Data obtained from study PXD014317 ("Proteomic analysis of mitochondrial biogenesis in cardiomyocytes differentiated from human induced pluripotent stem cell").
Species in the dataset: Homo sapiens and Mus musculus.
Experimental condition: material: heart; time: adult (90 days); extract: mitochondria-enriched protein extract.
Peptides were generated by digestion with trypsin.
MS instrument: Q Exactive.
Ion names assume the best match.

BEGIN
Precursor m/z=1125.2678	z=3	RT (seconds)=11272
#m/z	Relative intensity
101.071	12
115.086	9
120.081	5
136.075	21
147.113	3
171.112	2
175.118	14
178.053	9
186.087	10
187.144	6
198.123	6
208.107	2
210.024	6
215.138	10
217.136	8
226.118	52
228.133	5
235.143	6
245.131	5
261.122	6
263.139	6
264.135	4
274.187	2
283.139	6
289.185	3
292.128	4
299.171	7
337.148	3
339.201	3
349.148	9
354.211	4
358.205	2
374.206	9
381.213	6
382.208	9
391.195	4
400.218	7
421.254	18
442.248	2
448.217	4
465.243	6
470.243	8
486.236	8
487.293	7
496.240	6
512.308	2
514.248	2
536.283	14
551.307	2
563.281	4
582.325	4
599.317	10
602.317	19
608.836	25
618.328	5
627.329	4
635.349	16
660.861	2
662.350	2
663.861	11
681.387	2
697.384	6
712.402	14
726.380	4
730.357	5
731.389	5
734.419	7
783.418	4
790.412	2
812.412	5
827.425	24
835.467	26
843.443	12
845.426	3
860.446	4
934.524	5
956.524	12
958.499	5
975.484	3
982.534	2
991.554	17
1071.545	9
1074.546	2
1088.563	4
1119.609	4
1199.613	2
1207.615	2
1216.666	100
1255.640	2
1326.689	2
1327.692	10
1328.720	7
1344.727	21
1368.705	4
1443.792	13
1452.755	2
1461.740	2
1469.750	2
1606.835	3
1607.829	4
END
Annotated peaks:
y(11): 1216.67
PQ internal: 226.12
y(7): 835.47
y(11) 2+: 608.84
immonium Y: 136.08
y(12): 1344.73
PYLLD internal: 602.32
y(3): 421.25
y(9): 991.55
y(5): 635.35
y(1): 175.12
y(4): 536.28
PQPYLL internal: 712.40
y(13): 1443.79
b(8): 956.52
b(7): 843.44
immonium Q: 101.07
y(12)-H2O 2+: 663.86
PQPYL internal: 599.32
y(12)-NH3: 1327.69
IT internal: 215.14
GQ internal: 186.09
b(9): 1071.55
PYL internal: 374.21
GQY internal: 349.15
PQGV internal: 382.21
b(4): 470.24
PQPY internal: 486.24
a(2): 217.14
LGQ internal: 299.17
y(6): 734.42
TLGQ internal: 400.22
PYLL internal: 487.29
IT-CO internal: 187.14
PQ-CO internal: 198.12
PY internal: 261.12
YV-CO internal: 235.14
PQG internal: 283.14
YV internal: 263.14
y(5)-NH3: 618.33
y(8): 934.52
immonium F: 120.08
b(6): 730.36
b(2): 245.13
VQ internal: 228.13
y(10): 1119.61
QY internal: 292.13
b(12): 1368.71
GQYV internal: 448.22
PQGVTV internal: 582.33
QYV internal: 391.20
y(14) iso1: 1607.83
QY-CO internal: 264.14
y(14): 1606.84
LPQ internal: 339.20
a(4): 442.25
b(13): 1469.75
y(2): 274.19
LG internal: 171.11
PSITL internal: 512.31
y(10)-H2O 2+: 551.31
y(26) 2+: 1452.76
b(11): 1255.64
Potential peptides: {"MLPQPYLLDPSITLGQYVQPQGVTVVDFVR": "99%"}
Mods: none
Formula: C156H245N37O44S
Monoisotopic mass: 3372.7792 Da
Precursor error: +0.7 ppm
Intensity explained: 80%
Bond coverage: 23 of 29
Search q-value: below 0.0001
Organism: Mus musculus
Observed mass: 3372.782 Da
Residues the ladder does not order: M1-L2, P3-Q4, P5-Y6, P10-S11, L14-Q16